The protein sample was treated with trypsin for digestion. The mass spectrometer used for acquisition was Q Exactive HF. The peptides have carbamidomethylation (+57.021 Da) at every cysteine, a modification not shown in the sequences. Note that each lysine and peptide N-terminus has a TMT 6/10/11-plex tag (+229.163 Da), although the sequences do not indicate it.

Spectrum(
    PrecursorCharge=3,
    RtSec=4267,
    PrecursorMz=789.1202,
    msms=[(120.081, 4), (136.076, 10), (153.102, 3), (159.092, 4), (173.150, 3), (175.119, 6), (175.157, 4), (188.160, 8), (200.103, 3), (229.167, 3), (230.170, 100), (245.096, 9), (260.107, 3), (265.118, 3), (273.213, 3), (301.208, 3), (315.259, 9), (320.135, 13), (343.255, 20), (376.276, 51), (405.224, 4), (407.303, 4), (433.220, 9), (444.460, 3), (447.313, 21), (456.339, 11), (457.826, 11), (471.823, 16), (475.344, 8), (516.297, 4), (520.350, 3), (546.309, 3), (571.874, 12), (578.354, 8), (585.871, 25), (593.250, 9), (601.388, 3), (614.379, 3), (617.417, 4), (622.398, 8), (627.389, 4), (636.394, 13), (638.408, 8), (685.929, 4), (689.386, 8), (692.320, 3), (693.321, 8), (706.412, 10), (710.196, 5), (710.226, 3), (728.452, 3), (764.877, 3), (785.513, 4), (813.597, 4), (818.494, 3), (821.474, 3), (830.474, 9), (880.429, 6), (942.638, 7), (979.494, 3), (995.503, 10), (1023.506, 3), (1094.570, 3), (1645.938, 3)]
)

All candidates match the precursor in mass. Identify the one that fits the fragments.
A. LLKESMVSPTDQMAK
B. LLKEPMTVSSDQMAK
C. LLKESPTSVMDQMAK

The answer is B, LLKEPMTVSSDQMAK. Match counts for b and y ions: 11 for A, 17 for B and 12 for C.

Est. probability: 0.99
Peak annotations: 230.170: whole tag | 260.107: internal-QM | 315.259: a1 | 343.255: b1 | 376.276: y1 | 407.303: b3 2+ | 447.313: y2 | 456.339: b2 | 471.823: b4 2+ | 520.350: b5 2+ | 578.354: y3 | 585.871: b6 2+ | 627.389: b7-H2O 2+ | 636.394: b7 2+ | 685.929: b8 2+ | 689.386: y4-NH3 | 706.412: y4 | 813.597: b3 | 821.474: b11-H2O 2+ | 830.474: b11 2+ | 942.638: b4 | 995.503: y7 | 1094.570: y8